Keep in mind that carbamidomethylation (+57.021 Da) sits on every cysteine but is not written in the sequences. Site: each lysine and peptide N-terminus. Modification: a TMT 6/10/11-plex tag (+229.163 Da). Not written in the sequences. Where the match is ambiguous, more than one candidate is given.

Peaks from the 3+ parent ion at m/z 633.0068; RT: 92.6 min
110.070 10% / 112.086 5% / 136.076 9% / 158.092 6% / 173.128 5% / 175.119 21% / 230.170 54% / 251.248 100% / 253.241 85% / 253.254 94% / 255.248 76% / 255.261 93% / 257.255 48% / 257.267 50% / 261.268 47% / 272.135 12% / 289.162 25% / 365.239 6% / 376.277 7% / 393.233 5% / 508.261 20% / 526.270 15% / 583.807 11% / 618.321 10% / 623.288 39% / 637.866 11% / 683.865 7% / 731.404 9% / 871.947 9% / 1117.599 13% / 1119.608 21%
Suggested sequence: YDN(deam)GKEISLENR
Conf.: very strong, 99%
Modifications: deamidation on N3; Molecular formula: C76[13C]8H135N19[15N]2O28; Explained intensity: 27%; Backbone bonds with an ion: 8 of 11; From protein: Vitellogenin domain-containing protein (MGAL_10B060088, A0A8B6F476); Organism: Mytilus galloprovincialis; Observed mass: 1895.999 Da; Residues the ladder does not order: G4-E6, L9-E10
Ion assignments: 175.119 y1, 289.162 y2, 618.321 y5, 731.404 y6, 637.866 y9(2+), 393.233 b1, 508.261 b2, 623.288 b3, 583.807 b6(2+), 683.865 b8(2+), 158.092 y1-NH3, 272.135 y2-NH3, 365.239 a1, 112.086 immonium R-NH3, 136.076 immonium Y, 230.170 cleaved tag

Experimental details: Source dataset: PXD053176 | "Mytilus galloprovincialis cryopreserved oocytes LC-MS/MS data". The biological material was derived from Mytilus galloprovincialis. Sample conditions: material: oocytes; multiplexed conditions: seawater control, DMSO 1.5 M, ethylene glycol 1.5 M, each cryoprotectant with flash freezing or monitored slow freezing; fraction: 3. The peptides come from proteins digested with trypsin. MS instrument: LTQ Orbitrap Elite.